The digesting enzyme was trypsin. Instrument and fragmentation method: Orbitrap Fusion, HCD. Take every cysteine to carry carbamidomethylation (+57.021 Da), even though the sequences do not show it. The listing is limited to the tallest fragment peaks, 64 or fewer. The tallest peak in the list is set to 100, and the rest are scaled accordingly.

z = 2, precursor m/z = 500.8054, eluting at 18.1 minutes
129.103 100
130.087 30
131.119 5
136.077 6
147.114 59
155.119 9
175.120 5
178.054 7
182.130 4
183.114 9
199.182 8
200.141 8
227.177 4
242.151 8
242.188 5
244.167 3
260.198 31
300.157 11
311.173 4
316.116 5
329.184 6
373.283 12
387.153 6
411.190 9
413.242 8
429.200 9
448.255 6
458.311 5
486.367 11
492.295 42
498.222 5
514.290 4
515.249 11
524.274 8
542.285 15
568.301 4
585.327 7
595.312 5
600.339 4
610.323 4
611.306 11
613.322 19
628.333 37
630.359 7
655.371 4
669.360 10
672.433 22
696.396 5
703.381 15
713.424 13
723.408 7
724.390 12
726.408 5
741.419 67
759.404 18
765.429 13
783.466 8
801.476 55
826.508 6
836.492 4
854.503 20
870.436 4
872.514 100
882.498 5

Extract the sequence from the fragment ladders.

Precursor at m/z 500.8054 and 2+, hence neutral mass 999.596 Da.

y ions, from the C-terminus, starting at water plus a proton (19.018):
y1 147.114: +128.096 = K
y2 260.198: +113.084 = L/I
y3 373.283: +113.085 = L/I
y4 486.367: +113.084 = L/I
y ion 672.433: +186.066 = perhaps W, or A + D, or E + G (order unknown)
y ion 801.476: +129.043 = E
y ion 872.514: +71.038 = A
Going from the last y ion to the whole peptide (MH+): 128.09 = K

Take a proton (1.007) as the start and read the b series from the N-terminus:
b2 200.141: +199.134 = perhaps A + K (order unknown)
b3 329.184: +129.043 = E
b ion 515.249: +186.065 = perhaps W, or A + D, or E + G (order unknown)
b ion 628.333: +113.084 = L/I
b ion 741.419: +113.086 = L/I
b ion 854.503: +113.084 = L/I
From the final b ion to the whole peptide (MH+ minus water): 128.09 = K

These steps get as far as KAE{186.065}LLLK, leaving the gaps open. Each L may be isoleucine.

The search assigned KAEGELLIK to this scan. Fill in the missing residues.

GE weighs 186.064, for the gap of 186.065.
Total: 999.596 Da calculated, 999.596 Da from the precursor.

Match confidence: very high, 99%
Annotation:
y1-H2O	129.103
y1-NH3	130.087
y1	147.114
b2-H2O	182.130
b2-NH3	183.114
internal LL-CO	199.182
b2	200.141
internal LL	227.177
y2-H2O	242.188
y2	260.198
internal GEL	300.157
b3-H2O	311.173
internal EGE	316.116
b3	329.184
y3	373.283
internal AEGE	387.153
internal GELL	413.242
internal EGEL	429.200
y4	486.367
prec-NH3 2+	492.295
b5-NH3	498.222
b5	515.249
a6	600.339
b6-H2O	610.323
b6-NH3	611.306
b6	628.333
y6	672.433
a7	713.424
b7-H2O	723.408
b7-NH3	724.390
b7	741.419
y7-H2O	783.466
y7	801.476
a8	826.508
b8-H2O	836.492
b8	854.503
y8	872.514